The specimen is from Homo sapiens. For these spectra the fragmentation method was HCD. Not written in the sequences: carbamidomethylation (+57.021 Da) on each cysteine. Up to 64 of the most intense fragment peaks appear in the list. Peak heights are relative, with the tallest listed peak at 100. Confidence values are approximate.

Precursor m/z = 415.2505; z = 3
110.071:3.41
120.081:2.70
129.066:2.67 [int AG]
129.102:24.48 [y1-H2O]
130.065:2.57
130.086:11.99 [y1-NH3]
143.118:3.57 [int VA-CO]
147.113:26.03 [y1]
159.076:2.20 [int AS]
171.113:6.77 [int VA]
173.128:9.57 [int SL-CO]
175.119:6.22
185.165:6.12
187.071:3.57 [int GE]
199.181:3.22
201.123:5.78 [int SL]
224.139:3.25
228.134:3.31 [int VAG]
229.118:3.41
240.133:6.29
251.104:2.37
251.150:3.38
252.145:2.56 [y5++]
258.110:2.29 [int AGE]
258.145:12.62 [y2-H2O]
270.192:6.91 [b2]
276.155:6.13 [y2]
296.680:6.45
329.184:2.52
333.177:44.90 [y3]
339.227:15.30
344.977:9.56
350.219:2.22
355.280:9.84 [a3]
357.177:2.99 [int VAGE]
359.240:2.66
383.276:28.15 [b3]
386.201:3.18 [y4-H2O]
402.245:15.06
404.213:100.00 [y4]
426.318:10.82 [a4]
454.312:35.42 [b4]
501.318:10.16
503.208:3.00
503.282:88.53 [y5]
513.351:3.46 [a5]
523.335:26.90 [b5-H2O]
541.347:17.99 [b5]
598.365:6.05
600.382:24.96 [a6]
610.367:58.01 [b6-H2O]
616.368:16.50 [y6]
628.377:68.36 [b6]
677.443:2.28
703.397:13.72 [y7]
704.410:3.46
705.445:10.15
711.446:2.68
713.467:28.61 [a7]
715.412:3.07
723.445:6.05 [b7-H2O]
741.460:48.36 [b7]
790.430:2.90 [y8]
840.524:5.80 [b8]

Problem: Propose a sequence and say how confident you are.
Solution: {"RLIASSLVAGEK": "99%"}

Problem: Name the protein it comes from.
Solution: GTPase-activating protein and VPS9 domain-containing protein 1 (GAPVD1, Q14C86), residues 108 to 119.

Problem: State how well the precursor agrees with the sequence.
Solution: Computed m/z 415.2505, giving +0.1 ppm error.

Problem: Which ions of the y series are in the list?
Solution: y1, y2, y3, y4, y5, y6, y7 and y8.

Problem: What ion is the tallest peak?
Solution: Peak m/z 404.213 -> y4: the last 4 residues (AGEK), charge 1+.